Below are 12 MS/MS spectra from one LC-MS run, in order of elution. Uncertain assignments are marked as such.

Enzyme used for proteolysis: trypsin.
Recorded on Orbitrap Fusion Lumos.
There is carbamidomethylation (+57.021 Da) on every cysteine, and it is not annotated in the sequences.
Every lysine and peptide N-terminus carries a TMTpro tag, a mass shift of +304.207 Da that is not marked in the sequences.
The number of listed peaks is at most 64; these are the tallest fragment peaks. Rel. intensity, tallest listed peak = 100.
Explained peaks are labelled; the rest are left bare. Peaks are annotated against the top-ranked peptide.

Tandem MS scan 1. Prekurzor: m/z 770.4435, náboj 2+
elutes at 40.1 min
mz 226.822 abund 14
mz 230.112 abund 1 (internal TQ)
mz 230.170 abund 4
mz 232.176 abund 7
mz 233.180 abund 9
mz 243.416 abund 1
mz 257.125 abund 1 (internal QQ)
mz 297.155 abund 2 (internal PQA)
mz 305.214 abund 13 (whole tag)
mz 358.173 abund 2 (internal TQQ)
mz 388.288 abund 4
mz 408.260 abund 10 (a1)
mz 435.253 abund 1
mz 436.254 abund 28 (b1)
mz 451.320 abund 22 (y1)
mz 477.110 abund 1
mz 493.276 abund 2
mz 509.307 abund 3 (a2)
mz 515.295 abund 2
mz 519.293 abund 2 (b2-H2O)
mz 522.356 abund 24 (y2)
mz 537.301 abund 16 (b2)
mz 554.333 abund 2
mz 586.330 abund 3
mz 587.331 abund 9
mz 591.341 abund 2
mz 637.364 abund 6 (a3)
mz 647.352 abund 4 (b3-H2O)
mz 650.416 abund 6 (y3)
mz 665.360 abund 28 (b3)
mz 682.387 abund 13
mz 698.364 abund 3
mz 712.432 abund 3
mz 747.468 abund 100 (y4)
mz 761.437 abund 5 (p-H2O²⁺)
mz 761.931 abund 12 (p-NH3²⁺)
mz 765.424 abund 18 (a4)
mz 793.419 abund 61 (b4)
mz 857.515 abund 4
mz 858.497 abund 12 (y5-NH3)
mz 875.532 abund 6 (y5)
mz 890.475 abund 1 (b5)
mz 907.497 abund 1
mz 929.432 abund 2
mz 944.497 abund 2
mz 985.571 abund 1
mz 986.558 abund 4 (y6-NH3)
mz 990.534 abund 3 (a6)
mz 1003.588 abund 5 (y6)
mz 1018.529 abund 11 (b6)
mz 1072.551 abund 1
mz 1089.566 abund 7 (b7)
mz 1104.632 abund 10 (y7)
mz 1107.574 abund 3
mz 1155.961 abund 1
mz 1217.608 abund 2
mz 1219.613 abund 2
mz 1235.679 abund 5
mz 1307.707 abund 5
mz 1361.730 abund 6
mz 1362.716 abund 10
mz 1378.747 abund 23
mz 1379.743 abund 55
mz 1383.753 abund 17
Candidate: MTQQPQAK, 0.99
Calculated monoisotopic mass: 1538.8736 Da

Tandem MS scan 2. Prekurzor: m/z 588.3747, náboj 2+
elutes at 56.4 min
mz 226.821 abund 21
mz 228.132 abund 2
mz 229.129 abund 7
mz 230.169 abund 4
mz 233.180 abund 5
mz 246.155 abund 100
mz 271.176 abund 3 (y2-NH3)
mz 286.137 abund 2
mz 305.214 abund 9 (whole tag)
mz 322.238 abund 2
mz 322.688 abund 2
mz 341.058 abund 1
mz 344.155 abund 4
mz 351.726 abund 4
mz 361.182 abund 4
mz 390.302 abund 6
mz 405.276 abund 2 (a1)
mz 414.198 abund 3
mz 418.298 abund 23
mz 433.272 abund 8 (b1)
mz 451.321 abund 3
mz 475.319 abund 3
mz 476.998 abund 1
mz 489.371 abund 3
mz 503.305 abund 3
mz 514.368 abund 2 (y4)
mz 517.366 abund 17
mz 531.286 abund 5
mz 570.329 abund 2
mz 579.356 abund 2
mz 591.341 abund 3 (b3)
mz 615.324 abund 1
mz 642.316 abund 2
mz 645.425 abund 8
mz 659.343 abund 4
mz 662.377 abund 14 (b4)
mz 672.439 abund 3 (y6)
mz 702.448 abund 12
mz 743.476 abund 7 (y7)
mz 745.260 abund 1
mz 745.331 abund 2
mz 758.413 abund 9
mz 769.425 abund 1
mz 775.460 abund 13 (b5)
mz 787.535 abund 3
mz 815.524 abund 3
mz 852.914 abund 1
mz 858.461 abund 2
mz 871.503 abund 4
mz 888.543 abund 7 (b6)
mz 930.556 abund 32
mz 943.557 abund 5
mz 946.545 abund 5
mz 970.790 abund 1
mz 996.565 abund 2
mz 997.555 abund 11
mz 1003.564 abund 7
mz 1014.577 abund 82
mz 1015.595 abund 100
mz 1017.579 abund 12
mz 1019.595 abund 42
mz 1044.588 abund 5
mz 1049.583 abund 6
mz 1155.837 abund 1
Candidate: QASAILIR, 0.90
Calculated monoisotopic mass: 1174.7358 Da
Likely also present: LVQGLDAR, charge 2, m/z 588.36; its peaks: y2 246.155, y3 361.182, b2 517.366, y5 531.286, b3 645.425, y6 659.343, b4 702.448, y7 758.413, b5 815.524, b6 930.556

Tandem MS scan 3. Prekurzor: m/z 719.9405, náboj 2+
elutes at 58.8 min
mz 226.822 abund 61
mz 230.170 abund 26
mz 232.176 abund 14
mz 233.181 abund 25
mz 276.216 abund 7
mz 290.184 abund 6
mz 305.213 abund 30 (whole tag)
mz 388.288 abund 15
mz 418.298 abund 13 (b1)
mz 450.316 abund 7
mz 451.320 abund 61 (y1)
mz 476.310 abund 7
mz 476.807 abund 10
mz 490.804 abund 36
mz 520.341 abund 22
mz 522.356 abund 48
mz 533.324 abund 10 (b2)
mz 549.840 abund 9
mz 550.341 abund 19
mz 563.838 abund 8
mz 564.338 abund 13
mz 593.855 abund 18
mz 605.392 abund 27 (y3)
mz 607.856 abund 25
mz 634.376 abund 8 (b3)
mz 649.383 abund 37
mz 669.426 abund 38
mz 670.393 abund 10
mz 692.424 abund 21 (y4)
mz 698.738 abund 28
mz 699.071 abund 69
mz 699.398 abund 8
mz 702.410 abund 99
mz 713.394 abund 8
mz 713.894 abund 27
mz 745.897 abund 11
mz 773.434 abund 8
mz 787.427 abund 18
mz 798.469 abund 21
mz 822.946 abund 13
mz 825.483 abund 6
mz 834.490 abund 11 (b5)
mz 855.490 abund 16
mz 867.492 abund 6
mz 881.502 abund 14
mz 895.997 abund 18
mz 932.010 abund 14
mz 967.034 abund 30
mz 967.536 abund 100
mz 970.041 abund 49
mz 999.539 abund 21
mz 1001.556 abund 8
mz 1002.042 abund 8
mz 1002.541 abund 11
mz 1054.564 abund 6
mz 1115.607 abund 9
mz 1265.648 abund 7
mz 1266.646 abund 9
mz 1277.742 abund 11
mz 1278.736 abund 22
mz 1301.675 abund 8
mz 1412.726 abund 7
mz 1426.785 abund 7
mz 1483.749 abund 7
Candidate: IDTLSPGK, 0.90
Calculated monoisotopic mass: 1437.8688 Da

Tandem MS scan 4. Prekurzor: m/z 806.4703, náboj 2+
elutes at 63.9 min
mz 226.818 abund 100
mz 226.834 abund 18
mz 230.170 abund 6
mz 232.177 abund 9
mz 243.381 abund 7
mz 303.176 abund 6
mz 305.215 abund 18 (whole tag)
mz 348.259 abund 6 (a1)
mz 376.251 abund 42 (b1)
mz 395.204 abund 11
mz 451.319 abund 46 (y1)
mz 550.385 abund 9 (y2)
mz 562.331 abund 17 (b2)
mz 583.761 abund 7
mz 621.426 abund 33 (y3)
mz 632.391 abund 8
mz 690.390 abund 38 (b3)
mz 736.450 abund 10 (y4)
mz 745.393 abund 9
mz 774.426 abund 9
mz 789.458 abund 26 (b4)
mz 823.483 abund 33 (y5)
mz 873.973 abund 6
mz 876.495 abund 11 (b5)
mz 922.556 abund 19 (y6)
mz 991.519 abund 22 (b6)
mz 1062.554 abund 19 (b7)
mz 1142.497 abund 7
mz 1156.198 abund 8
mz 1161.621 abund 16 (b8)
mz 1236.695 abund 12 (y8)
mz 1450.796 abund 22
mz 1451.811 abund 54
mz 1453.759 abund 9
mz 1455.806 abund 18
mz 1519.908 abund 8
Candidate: AWQVSDAVK, 0.99
Calculated monoisotopic mass: 1610.9277 Da

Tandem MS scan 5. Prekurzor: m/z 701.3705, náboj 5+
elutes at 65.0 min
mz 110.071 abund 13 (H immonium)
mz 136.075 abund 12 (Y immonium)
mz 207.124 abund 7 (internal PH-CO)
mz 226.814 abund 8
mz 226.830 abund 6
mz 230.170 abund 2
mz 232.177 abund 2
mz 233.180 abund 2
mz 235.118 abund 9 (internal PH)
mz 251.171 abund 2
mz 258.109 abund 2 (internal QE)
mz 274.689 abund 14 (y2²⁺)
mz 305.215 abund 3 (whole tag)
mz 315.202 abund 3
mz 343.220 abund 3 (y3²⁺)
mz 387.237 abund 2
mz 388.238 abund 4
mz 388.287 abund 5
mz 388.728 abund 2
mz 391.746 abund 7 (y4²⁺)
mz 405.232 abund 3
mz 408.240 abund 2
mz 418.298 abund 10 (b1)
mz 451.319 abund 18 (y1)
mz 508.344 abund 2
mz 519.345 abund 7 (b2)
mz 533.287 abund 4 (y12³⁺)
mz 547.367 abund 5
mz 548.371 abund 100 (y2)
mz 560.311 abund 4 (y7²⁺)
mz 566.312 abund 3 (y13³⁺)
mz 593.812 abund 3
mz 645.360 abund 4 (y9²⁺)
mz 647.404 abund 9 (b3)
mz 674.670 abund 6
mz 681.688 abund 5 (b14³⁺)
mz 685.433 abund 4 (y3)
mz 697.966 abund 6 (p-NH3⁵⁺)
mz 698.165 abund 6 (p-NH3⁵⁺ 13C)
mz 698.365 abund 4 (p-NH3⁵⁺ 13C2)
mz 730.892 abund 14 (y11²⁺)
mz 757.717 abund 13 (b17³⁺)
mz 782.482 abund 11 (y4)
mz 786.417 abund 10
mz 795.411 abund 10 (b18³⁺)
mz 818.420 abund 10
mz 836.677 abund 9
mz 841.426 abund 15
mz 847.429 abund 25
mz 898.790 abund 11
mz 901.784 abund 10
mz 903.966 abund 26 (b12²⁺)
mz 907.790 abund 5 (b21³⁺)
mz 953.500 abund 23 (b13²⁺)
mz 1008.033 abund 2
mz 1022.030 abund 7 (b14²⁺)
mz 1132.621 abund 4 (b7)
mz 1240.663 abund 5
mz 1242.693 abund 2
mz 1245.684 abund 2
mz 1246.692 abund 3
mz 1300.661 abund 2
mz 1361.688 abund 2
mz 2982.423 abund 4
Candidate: LTQEQLDNFRQEVHGNGLSSYPHPK, 0.99
Calculated monoisotopic mass: 3501.8250 Da

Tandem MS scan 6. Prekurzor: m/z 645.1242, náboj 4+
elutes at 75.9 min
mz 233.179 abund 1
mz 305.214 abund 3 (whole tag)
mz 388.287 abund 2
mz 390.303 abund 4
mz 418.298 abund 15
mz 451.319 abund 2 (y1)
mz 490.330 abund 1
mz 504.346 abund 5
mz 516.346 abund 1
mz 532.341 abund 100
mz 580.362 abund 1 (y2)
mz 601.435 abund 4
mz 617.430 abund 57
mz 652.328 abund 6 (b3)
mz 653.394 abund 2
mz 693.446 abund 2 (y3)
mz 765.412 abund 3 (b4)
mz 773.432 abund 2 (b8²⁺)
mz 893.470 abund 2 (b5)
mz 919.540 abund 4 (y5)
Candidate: MSELQYGKIPELEK, 0.90
Calculated monoisotopic mass: 2576.4705 Da

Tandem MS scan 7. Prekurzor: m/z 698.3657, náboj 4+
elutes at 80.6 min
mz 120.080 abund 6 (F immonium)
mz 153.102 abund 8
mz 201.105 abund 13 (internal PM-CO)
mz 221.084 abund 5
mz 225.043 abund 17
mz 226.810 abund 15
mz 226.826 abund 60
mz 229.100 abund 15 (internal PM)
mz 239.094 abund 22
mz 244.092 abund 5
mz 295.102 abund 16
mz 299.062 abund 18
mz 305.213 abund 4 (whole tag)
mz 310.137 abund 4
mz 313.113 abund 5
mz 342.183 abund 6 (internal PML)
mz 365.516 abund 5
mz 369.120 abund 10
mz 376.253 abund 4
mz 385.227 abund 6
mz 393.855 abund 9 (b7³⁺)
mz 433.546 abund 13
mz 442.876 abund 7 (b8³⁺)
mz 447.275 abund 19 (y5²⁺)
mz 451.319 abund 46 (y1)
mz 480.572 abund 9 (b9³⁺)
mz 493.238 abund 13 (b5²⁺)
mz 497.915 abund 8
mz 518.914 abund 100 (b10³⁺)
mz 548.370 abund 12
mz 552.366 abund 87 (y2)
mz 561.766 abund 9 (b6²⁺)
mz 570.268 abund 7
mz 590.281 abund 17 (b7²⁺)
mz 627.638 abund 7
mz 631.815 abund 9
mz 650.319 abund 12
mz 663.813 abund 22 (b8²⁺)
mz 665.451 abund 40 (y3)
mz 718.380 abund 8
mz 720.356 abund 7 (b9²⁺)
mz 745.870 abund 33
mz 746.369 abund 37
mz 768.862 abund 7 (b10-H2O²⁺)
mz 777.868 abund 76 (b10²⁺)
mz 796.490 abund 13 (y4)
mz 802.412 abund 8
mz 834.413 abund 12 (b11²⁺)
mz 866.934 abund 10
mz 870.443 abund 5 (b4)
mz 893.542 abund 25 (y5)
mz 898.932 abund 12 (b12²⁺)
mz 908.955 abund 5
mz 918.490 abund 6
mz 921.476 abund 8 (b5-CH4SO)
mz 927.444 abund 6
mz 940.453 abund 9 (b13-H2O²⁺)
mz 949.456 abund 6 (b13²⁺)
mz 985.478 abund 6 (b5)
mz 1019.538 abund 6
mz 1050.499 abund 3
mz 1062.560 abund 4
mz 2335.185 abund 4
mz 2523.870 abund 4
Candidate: RFM[Oxidation]DDHGFLDIETPMLTK, 0.99
Calculated monoisotopic mass: 2789.4378 Da

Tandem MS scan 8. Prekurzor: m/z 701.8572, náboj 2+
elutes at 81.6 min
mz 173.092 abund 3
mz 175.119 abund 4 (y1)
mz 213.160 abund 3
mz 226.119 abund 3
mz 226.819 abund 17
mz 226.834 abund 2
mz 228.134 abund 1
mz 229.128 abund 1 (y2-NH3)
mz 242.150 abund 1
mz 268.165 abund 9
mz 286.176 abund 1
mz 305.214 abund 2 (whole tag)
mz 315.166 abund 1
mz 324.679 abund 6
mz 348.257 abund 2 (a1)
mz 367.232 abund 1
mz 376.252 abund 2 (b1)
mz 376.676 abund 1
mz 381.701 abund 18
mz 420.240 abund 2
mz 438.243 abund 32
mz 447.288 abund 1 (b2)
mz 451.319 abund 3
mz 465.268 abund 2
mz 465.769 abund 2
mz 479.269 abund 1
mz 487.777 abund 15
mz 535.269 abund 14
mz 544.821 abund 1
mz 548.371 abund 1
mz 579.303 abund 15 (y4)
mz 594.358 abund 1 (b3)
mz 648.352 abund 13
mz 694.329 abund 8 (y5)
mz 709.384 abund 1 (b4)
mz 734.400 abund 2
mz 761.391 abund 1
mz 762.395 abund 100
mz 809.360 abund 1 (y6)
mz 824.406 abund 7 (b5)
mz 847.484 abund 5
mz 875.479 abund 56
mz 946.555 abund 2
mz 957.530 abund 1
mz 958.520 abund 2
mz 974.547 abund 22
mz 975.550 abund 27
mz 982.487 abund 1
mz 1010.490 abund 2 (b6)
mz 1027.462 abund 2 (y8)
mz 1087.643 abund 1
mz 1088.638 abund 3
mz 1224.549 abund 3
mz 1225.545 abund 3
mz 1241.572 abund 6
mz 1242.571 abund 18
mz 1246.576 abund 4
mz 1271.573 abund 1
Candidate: AAFDDWFAR, 0.90
Calculated monoisotopic mass: 1401.7002 Da

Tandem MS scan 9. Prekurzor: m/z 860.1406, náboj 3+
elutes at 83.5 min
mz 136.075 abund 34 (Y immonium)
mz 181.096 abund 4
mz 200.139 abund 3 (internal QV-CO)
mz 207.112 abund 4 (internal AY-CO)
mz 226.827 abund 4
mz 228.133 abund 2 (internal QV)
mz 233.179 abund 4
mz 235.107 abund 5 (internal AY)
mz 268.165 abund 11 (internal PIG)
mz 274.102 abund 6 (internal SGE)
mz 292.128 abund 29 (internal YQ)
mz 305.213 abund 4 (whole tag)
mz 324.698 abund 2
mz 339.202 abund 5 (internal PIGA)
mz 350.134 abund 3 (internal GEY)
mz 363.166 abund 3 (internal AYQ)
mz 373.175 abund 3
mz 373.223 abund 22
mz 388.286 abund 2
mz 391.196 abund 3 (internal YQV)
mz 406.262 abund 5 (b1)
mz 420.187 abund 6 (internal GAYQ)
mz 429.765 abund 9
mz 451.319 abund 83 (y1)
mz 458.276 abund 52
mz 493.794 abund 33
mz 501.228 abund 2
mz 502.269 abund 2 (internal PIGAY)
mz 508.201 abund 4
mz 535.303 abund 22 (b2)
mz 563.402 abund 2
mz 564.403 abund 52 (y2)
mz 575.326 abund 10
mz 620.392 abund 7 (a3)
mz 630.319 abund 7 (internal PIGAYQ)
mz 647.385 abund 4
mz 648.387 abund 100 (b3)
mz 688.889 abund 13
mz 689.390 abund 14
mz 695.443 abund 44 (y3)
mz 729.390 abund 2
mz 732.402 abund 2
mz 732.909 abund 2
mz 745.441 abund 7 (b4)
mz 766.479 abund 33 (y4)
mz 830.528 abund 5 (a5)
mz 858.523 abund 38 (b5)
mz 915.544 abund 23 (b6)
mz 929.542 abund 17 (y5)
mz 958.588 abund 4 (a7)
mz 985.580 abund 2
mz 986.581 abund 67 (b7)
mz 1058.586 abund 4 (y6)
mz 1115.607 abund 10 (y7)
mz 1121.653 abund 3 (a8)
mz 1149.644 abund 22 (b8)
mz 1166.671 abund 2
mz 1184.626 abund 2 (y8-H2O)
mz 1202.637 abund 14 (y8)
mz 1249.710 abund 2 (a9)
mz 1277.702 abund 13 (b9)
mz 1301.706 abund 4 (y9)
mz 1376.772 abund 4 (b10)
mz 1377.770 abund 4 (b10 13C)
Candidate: TELPIGAYQVSGEYAMIK, 0.65; else TELPLGAYQVSGEYAMIK, 0.35
The sequence fits with Ile and with Leu.

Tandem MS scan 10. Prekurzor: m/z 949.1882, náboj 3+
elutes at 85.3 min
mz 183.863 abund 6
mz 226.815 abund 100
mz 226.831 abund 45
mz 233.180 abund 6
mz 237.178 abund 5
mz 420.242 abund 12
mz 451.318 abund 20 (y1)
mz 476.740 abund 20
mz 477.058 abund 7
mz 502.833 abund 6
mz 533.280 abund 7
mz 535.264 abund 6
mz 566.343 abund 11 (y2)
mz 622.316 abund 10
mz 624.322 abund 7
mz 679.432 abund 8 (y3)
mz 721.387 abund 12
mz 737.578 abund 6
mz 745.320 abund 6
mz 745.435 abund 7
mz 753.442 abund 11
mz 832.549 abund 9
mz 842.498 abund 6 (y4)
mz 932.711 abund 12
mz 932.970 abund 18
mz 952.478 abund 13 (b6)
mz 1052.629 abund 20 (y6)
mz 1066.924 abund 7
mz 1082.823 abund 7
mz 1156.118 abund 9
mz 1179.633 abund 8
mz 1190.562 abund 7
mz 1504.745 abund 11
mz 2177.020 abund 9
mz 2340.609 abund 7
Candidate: SGEQVM[Oxidation]LVTNETLAPLYLDK, 0.90
Calculated monoisotopic mass: 2844.5440 Da

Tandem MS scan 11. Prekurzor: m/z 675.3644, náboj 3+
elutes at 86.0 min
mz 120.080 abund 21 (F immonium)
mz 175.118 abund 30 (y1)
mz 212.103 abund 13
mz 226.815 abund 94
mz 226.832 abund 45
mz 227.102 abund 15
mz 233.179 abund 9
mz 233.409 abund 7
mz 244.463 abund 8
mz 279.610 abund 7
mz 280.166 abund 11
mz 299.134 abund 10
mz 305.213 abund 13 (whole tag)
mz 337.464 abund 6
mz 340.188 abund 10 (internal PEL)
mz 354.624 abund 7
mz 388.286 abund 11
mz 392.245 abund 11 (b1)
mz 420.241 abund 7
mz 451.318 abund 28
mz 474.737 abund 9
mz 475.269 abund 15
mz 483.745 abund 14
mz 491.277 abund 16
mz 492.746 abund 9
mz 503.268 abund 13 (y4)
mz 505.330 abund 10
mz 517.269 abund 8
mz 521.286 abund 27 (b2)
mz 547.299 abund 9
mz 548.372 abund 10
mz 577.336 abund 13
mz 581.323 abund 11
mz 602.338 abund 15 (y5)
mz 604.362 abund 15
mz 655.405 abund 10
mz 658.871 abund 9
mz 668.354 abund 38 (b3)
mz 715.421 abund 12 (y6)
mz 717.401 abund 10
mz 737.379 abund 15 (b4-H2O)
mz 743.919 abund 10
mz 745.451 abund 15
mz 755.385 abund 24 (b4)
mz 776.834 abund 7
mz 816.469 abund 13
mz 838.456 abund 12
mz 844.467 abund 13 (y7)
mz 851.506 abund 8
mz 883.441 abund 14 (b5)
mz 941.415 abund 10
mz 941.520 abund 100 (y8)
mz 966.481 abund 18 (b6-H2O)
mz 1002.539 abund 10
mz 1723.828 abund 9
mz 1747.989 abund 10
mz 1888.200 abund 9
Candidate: SEFSQTVPELVAWAR, 0.99
Calculated monoisotopic mass: 2023.0699 Da

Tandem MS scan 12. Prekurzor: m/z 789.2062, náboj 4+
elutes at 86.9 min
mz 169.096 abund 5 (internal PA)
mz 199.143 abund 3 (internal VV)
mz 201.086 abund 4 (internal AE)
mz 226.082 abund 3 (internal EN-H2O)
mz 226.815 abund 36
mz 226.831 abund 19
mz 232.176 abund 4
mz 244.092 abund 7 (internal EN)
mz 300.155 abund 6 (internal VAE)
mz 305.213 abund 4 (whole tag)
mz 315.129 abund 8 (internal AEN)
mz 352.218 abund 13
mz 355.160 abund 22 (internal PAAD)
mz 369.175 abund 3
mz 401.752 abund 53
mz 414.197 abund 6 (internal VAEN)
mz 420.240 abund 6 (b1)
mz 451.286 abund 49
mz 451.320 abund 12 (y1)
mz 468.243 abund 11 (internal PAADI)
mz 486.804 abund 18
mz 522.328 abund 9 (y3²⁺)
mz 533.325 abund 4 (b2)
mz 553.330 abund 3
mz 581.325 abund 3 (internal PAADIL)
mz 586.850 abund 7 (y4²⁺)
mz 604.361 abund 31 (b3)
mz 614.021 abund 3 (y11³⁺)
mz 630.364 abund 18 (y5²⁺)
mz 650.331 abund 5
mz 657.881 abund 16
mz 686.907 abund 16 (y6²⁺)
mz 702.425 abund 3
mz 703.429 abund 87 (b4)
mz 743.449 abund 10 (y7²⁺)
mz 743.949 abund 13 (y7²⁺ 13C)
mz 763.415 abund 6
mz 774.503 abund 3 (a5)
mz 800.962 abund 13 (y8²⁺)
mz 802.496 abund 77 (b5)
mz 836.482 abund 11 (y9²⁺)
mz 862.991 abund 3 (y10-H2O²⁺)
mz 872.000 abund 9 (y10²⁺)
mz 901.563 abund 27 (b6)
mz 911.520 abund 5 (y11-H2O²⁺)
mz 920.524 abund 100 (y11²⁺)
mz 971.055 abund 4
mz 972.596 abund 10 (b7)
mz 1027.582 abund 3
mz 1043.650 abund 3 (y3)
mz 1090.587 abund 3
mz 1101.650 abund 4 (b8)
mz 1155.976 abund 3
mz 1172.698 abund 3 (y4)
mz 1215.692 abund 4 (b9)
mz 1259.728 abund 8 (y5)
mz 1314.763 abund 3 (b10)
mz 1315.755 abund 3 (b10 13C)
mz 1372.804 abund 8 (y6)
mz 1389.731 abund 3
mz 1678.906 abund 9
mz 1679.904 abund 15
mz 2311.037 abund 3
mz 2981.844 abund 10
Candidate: DIAVVVAENVPAADILSECKK, 0.99
Calculated monoisotopic mass: 3152.7937 Da